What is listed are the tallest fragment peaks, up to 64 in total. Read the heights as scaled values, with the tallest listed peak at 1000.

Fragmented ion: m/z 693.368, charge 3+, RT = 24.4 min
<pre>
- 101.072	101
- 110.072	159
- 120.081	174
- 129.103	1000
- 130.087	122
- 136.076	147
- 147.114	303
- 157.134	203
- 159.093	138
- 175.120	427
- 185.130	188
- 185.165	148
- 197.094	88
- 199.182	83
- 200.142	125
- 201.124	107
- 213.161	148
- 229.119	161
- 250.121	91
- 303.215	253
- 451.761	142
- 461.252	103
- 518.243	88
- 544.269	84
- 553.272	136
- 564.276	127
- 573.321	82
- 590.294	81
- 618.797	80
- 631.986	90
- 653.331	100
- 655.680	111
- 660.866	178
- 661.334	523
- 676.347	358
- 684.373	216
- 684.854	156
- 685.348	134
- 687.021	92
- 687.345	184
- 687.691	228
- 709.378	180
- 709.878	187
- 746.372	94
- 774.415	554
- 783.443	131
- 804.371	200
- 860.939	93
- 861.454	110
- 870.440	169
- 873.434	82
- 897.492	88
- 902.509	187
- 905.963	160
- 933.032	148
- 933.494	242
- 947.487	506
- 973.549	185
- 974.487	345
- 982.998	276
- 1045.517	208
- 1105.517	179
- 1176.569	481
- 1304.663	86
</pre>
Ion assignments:
y1+ +K: 147.114
y4+ +AGW: 461.252
y5+ +E: 590.294
y6+ +A: 661.334
y7+ +I: 774.415
y8+ +K: 902.509
y8++: 451.761
y9+ +A: 973.549
y11++ +TA: 573.321
y17++: 947.487
y17+++: 631.986
y18++ +A: 982.998
b2+ +LA: 185.130
b10+: 1105.517
b10++: 553.272
b11+ +A: 1176.569
b12+ +K: 1304.663
b13++ +I: 709.378
b17++: 873.434
y1-H2O+: 129.103
y1-NH3+: 130.087
y18-NH3++: 974.487
b10-H2O++: 544.269
a2+: 157.134
precursor-NH3+++: 687.691
internal-AK: 200.142
imm. Q: 101.072
imm. Y: 136.076
imm. W: 159.093
b13++ 13C: 709.878
Call: LAGQDRYETAAKIAEAGWK - 0.99
Mods: none | Chemical formula: C92H144N26O29 | Calculated mass: 2077.0593 Da | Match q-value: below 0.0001 | Precursor neutral mass: 2077.082 Da | Residues whose order the peaks leave open: G3-E8, T9-A10, A16-G17

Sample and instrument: Sampled organism(s): Acididesulfobacillus acetoxydans. The sample: strain: DSM 29876; material: cells; medium: anoxic basal medium with glycerol and yeast extract; time: mid-exponential phase; treatment: sulfate as electron acceptor (20 mM sulfate). Digested with trypsin. MS instrument: Orbitrap Exploris 480 | fragmentation: HCD.